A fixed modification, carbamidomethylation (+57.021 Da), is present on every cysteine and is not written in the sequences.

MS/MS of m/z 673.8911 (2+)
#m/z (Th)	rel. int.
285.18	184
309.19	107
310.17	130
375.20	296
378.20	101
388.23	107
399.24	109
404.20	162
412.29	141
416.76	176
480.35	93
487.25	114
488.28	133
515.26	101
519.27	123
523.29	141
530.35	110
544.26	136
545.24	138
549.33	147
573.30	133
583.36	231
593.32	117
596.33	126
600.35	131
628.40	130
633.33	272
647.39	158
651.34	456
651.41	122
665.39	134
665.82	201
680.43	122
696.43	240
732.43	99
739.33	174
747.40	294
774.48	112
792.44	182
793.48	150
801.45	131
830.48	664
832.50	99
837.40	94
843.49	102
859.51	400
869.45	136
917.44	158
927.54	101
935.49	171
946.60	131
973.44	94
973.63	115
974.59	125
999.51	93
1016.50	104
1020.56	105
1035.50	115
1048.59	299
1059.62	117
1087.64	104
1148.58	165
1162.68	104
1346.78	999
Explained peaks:
m/z 375.20: y3
m/z 412.29: b4
m/z 488.28: y4
m/z 583.36: b6
m/z 651.34: y5
m/z 665.39: parent-NH3++
m/z 696.43: b7
m/z 747.40: y6-NH3
m/z 859.51: b8
m/z 935.49: y8
m/z 1048.59: y9
m/z 1346.78: parent
Likeliest peptide: KGLIGNLYLNNK, secure
Modified residues: none; Mass error: -3.1 ppm; Share of listed intensity explained: 34%; Bond coverage: 6 of 11; Protein match: Beta-galactosidase-1-like protein 2 (Glb1l2, Q3UPY5); Location: 502-513; Species: Mus musculus; Precursor neutral mass: 1345.768 Da

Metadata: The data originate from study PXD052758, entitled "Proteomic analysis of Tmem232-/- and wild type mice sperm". Sampled organism(s): Mus musculus. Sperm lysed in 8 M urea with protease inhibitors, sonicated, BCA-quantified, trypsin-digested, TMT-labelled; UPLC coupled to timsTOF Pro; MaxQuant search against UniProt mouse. Experimental condition: material: sperm from caudal epididymis; time: 8 weeks old; multiplexed genotypes: Tmem232 knockout and wild type. Protease: trypsin. Acquisition instrument: timsTOF Pro. Fragment peaks have been charge-reduced to 1+ wherever their charge could be determined.